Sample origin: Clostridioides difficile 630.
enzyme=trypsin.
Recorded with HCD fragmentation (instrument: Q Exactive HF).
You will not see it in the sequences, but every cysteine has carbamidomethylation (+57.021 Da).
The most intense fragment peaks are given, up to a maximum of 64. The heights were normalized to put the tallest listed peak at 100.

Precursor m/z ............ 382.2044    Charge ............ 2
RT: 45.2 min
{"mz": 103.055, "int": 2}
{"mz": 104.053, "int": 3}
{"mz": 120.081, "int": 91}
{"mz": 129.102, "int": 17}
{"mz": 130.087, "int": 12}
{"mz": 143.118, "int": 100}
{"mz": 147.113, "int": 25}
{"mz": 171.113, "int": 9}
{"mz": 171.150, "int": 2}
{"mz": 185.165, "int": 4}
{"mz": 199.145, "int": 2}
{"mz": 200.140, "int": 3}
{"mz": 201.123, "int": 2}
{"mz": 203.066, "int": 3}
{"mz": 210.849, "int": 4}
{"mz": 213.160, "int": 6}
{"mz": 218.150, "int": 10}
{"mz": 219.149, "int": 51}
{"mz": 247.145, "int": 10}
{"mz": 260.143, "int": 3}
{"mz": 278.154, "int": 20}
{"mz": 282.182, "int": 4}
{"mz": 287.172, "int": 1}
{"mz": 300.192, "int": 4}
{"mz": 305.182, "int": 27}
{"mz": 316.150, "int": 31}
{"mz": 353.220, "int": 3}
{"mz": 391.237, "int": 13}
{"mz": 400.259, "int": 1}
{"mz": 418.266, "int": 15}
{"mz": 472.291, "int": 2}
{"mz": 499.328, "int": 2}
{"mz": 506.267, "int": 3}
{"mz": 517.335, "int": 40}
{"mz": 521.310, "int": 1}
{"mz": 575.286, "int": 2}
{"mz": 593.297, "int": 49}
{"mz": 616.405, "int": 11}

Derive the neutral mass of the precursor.
The calculation (m/z − 1.00728) × 2 returns 762.394 Da.

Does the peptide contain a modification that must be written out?
None to report.

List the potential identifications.
GISDLMK
Reliability: 99%

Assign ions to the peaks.
147.11: y1
278.15: y2
391.24: y3
506.27: y4
593.30: y5
171.11: b2
129.10: y1-H2O
130.09: y1-NH3
260.14: y2-H2O
575.29: y5-H2O
143.12: a2
201.12: internal IS
203.07: internal SD
316.15: internal ISD
104.05: immonium M
Probably mixed in: FVVLSAK [z=2] - y2 218.15, b2 247.15, y3 305.18, y4 418.27, y5 517.34, y6 616.41